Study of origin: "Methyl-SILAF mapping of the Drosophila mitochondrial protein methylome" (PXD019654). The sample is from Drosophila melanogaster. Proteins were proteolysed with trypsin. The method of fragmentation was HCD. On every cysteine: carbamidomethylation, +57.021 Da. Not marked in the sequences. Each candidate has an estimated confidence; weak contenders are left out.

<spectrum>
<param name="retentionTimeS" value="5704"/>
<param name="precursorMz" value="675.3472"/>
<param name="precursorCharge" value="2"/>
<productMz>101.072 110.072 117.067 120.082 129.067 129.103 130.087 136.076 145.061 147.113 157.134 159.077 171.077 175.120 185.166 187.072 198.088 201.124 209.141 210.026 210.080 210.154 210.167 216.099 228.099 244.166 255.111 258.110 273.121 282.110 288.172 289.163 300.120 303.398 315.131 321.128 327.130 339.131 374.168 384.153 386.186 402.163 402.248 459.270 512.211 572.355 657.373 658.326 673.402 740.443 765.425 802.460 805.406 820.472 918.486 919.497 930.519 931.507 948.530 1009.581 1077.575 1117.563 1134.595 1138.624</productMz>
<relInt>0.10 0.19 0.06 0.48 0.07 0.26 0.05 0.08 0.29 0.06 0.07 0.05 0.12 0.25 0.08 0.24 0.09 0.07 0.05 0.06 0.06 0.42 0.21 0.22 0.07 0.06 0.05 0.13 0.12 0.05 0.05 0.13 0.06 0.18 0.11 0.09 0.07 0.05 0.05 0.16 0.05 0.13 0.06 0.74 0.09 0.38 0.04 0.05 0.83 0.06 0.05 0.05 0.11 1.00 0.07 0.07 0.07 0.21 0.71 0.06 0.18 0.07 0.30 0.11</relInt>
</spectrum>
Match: SGAGEQFTLGLNR
Probability: 99%
PTMs: none | Molecular formula: C57H92N18O20 | Precursor mass error: +4.7 ppm | Explained intensity: 70% | Bonds covered: 11 of 12 | Residues whose order the peaks leave open: S1-G2
Marked peaks: 820.47 y7, 673.40 y6, 459.27 y4, 948.53 y8, 120.08 immonium F, 572.36 y5, 1134.60 y10, 145.06 b2, 175.12 y1, 187.07 int. GE, 216.10 b3, 931.51 y8-17, 1077.58 y9, 384.15 b5-18, 289.16 y2, 258.11 int. EQ, 402.16 b5, 273.12 b4, 315.13 int. GEQ, 101.07 immonium Q, 198.09 b3-18, 512.21 b6-18, 930.52 y8-18, 129.07 int. GA, 1117.56 y10-17, 402.25 y3, 117.07 a2, 255.11 b4-18, 374.17 a5, 802.46 y7-18, 159.08 int. GE-28